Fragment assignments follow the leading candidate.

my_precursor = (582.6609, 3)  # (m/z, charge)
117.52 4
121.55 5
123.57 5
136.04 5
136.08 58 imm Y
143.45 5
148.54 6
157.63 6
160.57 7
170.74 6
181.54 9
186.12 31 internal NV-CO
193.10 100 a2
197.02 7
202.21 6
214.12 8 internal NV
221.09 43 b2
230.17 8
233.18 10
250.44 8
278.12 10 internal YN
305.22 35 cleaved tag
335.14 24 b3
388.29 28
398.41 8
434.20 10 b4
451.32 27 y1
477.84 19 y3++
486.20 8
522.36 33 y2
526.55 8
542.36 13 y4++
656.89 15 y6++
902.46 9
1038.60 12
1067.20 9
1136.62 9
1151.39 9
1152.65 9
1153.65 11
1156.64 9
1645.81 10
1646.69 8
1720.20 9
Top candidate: GYNVNDEK[TMTpro]AK[TMTpro], 0.99
Modified residues: a TMTpro tag on K8 and a TMTpro tag on K10
Theoretical neutral mass: 1744.9605 Da
Intensity explained: 62%
Protein: Brain acid soluble protein 1 (Basp1, Q91XV3)
Organism: Mus musculus
Residues the ladder does not order: G1-Y2, N5-D6

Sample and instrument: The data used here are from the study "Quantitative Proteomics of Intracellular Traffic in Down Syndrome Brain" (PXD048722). The sample is from Mus musculus. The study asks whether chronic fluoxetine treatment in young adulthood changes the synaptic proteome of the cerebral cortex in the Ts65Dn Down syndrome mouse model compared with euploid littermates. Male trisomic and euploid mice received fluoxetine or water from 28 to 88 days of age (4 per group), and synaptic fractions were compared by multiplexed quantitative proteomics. Sample conditions: strain: Ts65Dn x B6C3F1 offspring; material: cerebral cortex synaptic fraction; extract: Triton-insoluble synaptic fraction. The sample was digested using trypsin. Spectrometer: Orbitrap Fusion.